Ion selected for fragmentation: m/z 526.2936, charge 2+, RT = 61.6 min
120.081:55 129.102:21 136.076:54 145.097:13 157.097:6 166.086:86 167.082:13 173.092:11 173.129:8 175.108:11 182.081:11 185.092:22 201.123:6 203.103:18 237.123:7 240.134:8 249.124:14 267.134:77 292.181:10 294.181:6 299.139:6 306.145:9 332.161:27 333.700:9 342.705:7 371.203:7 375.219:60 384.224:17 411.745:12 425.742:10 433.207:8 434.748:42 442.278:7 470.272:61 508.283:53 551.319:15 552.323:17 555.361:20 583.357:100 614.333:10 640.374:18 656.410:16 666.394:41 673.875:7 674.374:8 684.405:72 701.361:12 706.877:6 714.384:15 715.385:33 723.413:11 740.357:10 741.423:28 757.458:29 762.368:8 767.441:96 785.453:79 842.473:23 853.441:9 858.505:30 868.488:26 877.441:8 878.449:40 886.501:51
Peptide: RDVVLTTTF
Estimated probability: 99%
Molecular formula: C47H78N12O15
Calculated monoisotopic mass: 1050.5710 Da
Mass error: +1.6 ppm
Explained intensity: 62%
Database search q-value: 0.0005
Source protein: Complement component C9 (C9, P02748)
Location: 311-319
Fragment ions:
120.081 55 immonium F
129.102 21 unassigned
136.076 54 unassigned
145.097 13 unassigned
157.097 6 unassigned
166.086 86 y1+
167.082 13 unassigned
173.092 11 unassigned
173.129 8 unassigned
175.108 11 int. TT-CO
182.081 11 unassigned
185.092 22 int. TT-H2O
201.123 6 unassigned
203.103 18 int. TT
237.123 7 unassigned
240.134 8 unassigned
249.124 14 y2-H2O+
267.134 77 y2+
292.181 10 b5++
294.181 6 unassigned
299.139 6 unassigned
306.145 9 unassigned
332.161 27 unassigned
333.700 9 b6-H2O++
342.705 7 b6++
371.203 7 b3+
375.219 60 unassigned
384.224 17 b7-H2O++
411.745 12 unassigned
425.742 10 unassigned
433.207 8 unassigned
434.748 42 b8-H2O++
442.278 7 a4+
470.272 61 b4+
508.283 53 unassigned
551.319 15 unassigned
552.323 17 unassigned
555.361 20 a5+
583.357 100 b5+
614.333 10 unassigned
640.374 18 unassigned
656.410 16 a6+
666.394 41 b6-H2O+
673.875 7 unassigned
674.374 8 unassigned
684.405 72 b6+
701.361 12 unassigned
706.877 6 unassigned
714.384 15 unassigned
715.385 33 unassigned
723.413 11 unassigned
740.357 10 unassigned
741.423 28 unassigned
757.458 29 a7+
762.368 8 unassigned
767.441 96 b7-H2O+
785.453 79 b7+
842.473 23 unassigned
853.441 9 unassigned
858.505 30 a8+
868.488 26 b8-H2O+
877.441 8 unassigned
878.449 40 unassigned
886.501 51 b8+

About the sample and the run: Species sampled: Homo sapiens. Recorded for this sample: extract: HLA-I bound peptides (immunoprecipitation). A protease was not used on the sample before the peptides were measured. For these measurements the instrument was Orbitrap Fusion Lumos and fragmentation was done by HCD.